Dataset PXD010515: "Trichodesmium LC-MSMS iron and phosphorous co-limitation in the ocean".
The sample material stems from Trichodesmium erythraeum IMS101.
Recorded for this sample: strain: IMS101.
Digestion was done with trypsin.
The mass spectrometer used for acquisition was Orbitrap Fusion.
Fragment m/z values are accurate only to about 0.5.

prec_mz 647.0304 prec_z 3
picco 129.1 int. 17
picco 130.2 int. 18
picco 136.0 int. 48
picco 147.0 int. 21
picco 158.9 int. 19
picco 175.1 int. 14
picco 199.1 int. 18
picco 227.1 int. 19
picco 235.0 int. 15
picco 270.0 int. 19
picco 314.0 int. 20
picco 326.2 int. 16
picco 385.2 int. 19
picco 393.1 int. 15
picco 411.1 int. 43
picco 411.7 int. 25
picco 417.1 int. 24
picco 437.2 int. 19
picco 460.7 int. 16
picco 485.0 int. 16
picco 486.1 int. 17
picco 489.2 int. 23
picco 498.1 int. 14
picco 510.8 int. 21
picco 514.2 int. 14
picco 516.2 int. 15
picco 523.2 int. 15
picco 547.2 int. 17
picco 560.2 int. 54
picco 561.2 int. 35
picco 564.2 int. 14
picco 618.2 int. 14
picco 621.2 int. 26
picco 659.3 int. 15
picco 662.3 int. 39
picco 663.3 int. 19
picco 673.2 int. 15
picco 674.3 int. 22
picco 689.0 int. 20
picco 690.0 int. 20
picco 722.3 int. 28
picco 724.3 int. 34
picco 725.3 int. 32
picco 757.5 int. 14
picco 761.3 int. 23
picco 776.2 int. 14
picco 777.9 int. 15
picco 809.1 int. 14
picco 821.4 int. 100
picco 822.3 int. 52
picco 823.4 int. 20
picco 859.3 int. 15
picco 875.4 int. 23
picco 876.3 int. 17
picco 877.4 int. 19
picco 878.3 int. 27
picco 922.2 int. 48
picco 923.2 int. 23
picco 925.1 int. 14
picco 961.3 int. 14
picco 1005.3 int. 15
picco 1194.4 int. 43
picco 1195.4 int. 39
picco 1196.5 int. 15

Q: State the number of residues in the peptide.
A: A total of 18 residues.

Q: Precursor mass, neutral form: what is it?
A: Neutral mass = 3 × (m/z − 1.00728) = 1938.069 Da.

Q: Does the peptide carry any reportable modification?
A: No, there is none to report.

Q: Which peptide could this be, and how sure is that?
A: VGVGTPHQTQIPPLELPR (99%)

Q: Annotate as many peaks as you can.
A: 129.1 -> a2 | 175.1 -> y1 | 385.2 -> y3 | 411.1 -> y7(2+) | 514.2 -> y4 | 560.2 -> b11(2+) | 724.3 -> y6 | 776.2 -> b8 | 777.9 -> b15(2+) | 821.4 -> y7 | 822.3 -> y7 isotope | 859.3 -> b9-H2O | 877.4 -> b9 | 1005.3 -> b10

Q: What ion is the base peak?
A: The peak at m/z 821.4 is y7: the last 7 residues (PPLELPR), charge 1+.

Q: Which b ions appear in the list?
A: b8, b9, b10, b11 and b15.